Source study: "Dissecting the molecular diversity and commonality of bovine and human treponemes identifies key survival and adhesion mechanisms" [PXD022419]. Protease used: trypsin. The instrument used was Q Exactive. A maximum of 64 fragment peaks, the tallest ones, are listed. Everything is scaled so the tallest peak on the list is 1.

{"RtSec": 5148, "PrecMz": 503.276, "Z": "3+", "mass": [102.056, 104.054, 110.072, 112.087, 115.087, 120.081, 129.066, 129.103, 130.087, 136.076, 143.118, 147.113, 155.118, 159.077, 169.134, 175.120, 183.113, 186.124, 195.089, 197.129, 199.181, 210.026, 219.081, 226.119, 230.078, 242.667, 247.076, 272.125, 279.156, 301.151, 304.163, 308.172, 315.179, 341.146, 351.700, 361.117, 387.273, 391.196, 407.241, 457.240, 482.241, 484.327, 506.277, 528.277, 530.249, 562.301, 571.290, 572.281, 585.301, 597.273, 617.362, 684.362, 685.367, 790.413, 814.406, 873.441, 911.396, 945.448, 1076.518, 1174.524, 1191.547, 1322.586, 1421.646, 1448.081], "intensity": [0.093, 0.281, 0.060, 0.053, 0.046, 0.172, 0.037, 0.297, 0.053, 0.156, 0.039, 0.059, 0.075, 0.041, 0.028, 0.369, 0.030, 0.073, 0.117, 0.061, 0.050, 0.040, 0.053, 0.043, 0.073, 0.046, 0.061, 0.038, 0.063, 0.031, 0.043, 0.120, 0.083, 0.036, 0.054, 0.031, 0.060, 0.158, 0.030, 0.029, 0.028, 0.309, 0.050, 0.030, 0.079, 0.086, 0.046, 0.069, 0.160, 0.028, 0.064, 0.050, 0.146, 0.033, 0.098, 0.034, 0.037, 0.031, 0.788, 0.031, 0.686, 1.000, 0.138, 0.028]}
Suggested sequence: KAQAYIDTLLTDR 90%
Elemental formula: C66H110N18O22 | Protein match: GumN family protein (HMPREF9195_02336, A0AA87TDW6) | Location: 262-274 | Measured neutral mass: 1506.806 Da
Fragment assignments: 112.087 is immonium R-NH3, 136.076 is immonium Y, 175.120 is y1, 183.113 is b2-NH3, 391.196 is y3, 562.301 is b5, 617.362 is y5, 790.413 is b7
Another precursor seems to contribute: GKDGVGAVMDNMELERER [z=4] - 186.124 is b2, 301.151 is b3, 304.163 is y2, 457.240 is b5, 585.301 is b7, 1076.518 is y8, 1191.547 is y9, 1322.586 is y10